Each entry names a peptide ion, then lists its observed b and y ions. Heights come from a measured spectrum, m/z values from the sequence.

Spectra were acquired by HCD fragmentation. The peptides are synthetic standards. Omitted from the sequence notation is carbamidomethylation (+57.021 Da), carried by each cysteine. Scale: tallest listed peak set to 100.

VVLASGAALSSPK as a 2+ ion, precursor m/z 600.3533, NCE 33
147.113 [11] <y1>
199.144 [100] <b2>
244.166 [17] <y2>
312.228 [32] <b3>
331.198 [14] <y3>
383.265 [6] <b4>
418.230 [16] <y4>
531.314 [8] <y5>
602.351 [15] <y6>
673.388 [6] <y7>
730.409 [32] <y8>
817.441 [86] <y9>
888.479 [76] <y10>
1001.563 [87] <y11>
1100.631 [4] <y12>

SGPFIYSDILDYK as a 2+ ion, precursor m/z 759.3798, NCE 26
145.061 [1] <b2>
147.113 [15] <y1>
242.114 [18] <b3>
310.176 [25] <y2>
389.182 [44] <b4>
425.203 [14] <y3>
502.266 [42] <b5>
538.287 [8] <y4>
638.827 [3] <y10++>
651.371 [6] <y5>
665.329 [8] <b6>
687.353 [57] <y11++>
715.864 [4] <y12++>
766.398 [9] <y6>
853.430 [34] <y7>
980.472 [4] <b9>
1016.494 [100] <y8>
1129.578 [29] <y9>
1276.646 [9] <y10>

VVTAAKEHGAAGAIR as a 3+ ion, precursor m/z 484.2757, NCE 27
175.119 [1] <y1>
199.144 [13] <b2>
244.153 [1] <y5++>
288.203 [1] <y2>
300.192 [2] <b3>
308.182 [1] <y7++>
359.240 [1] <y3>
371.229 [1] <b4>
376.712 [1] <y8++>
416.262 [2] <y4>
418.735 [1] <b8++>
441.233 [1] <y9++>
442.266 [1] <b5>
447.246 [1] <b9++>
482.764 [1] <b10++>
487.299 [3] <y5>
505.281 [4] <y10++>
518.283 [1] <b11++>
540.799 [11] <y11++>
558.336 [2] <y6>
576.318 [14] <y12++>
582.312 [1] <b13++>
615.357 [7] <y7>
626.841 [100] <y13++>
676.376 [9] <y14++>
699.404 [1] <b7>
752.416 [4] <y8>
881.459 [3] <y9>
1009.554 [1] <y10>
1080.591 [1] <y11>

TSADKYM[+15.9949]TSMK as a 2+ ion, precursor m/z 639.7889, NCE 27
147.113 [44] <y1>
189.087 [42] <b2>
278.153 [23] <y2>
365.185 [12] <y3>
375.151 [47] <b4>
452.717 [24] <y7++>
466.233 [17] <y4>
501.216 [4] <b9++>
503.246 [14] <b5>
510.230 [28] <y8++>
545.749 [100] <y9++>
589.265 [82] <y10++>
613.268 [31] <y5>
666.309 [11] <b6>
776.332 [77] <y6>
813.345 [8] <b7>
904.427 [46] <y7>
914.392 [11] <b8>
1001.424 [15] <b9>
1019.454 [48] <y8>
1090.491 [39] <y9>
1132.465 [16] <b10>

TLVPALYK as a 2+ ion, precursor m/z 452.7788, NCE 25
147.113 [1] <y1>
215.139 [86] <b2>
296.179 [6] <y5++>
310.176 [4] <y2>
314.207 [15] <b3>
345.713 [7] <y6++>
423.260 [3] <y3>
494.297 [2] <y4>
591.350 [100] <y5>
595.381 [1] <b6>
690.419 [87] <y6>
803.503 [4] <y7>

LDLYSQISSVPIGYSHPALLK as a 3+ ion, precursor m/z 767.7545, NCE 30
147.113 [6] <y1>
229.118 [28] <b2>
260.197 [5] <y2>
342.202 [43] <b3>
373.281 [3] <y3>
383.235 [2] <y7++>
444.318 [1] <y4>
464.766 [1] <y8++>
493.277 [9] <y9++>
505.266 [7] <b4>
541.371 [23] <y5>
549.819 [3] <y10++>
592.298 [4] <b5>
598.345 [95] <y11++>
647.880 [7] <y12++>
678.430 [6] <y6>
691.396 [3] <y13++>
720.356 [11] <b6>
734.912 [17] <y14++>
765.462 [12] <y7>
791.454 [12] <y15++>
833.440 [7] <b7>
855.483 [3] <y16++>
898.999 [11] <y17++>
928.525 [7] <y8>
980.531 [5] <y18++>
985.547 [34] <y9>
1094.586 [4] <y20++>
1098.631 [8] <y10>
1195.683 [100] <y11>
1294.752 [5] <y12>
1381.784 [5] <y13>
1468.816 [11] <y14>

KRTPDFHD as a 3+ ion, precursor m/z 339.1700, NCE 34
134.045 [47] <y1>
143.105 [1] <b2++>
242.156 [3] <b4++>
271.104 [100] <y2>
285.203 [3] <b2>
299.669 [9] <b5++>
315.630 [24] <y5++>
418.172 [39] <y3>
444.204 [18] <y7++>
533.199 [22] <y4>
598.331 [6] <b5>
630.252 [10] <y5>
745.399 [2] <b6>

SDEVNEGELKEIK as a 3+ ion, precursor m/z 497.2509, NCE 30
147.113 [87] <y1>
203.066 [86] <b2>
260.197 [44] <y2>
332.109 [29] <b3>
389.239 [15] <y3>
408.745 [15] <y7++>
473.266 [12] <y8++>
517.334 [21] <y4>
530.288 [100] <y9++>
579.822 [67] <y10++>
630.419 [14] <y5>
644.343 [93] <y11++>
701.857 [32] <y12++>
816.483 [53] <y7>
945.525 [16] <y8>
1059.568 [27] <y9>

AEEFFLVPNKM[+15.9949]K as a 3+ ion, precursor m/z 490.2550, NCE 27
147.113 [2] <y1>
201.087 [47] <b2>
294.148 [4] <y2>
317.173 [23] <y5++>
330.130 [7] <b3>
366.707 [10] <y6++>
422.243 [3] <y3>
423.249 [7] <y7++>
477.198 [3] <b4>
496.784 [20] <y8++>
536.286 [3] <y4>
570.318 [26] <y9++>
624.266 [7] <b5>
633.339 [100] <y5>
634.839 [65] <y10++>
699.360 [21] <y11++>
732.407 [22] <y6>
737.350 [8] <b6>
845.491 [12] <y7>
992.560 [8] <y8>
1139.628 [2] <y9>

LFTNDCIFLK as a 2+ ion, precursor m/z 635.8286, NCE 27
147.113 [14] <y1>
260.197 [10] <y2>
261.160 [40] <b2>
362.207 [6] <b3>
407.265 [17] <y3>
455.229 [2] <y7++>
476.250 [1] <b4>
505.752 [10] <y8++>
520.349 [4] <y4>
579.287 [10] <y9++>
591.277 [2] <b5>
680.380 [11] <y5>
751.308 [3] <b6>
795.407 [15] <y6>
864.392 [3] <b7>
909.450 [26] <y7>
1010.498 [100] <y8>
1124.544 [1] <b9>
1157.566 [11] <y9>

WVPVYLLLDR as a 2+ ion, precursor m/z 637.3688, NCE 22
175.119 [1] <y1>
286.155 [27] <b2>
290.146 [1] <y2>
383.208 [1] <b3>
403.230 [1] <y3>
482.276 [1] <b4>
494.795 [100] <y8++>
516.314 [2] <y4>
544.329 [1] <y9++>
645.340 [1] <b5>
758.424 [1] <b6>
792.461 [6] <y6>
871.508 [1] <b7>
891.530 [1] <y7>
984.592 [1] <b8>
988.583 [60] <y8>
1087.651 [1] <y9>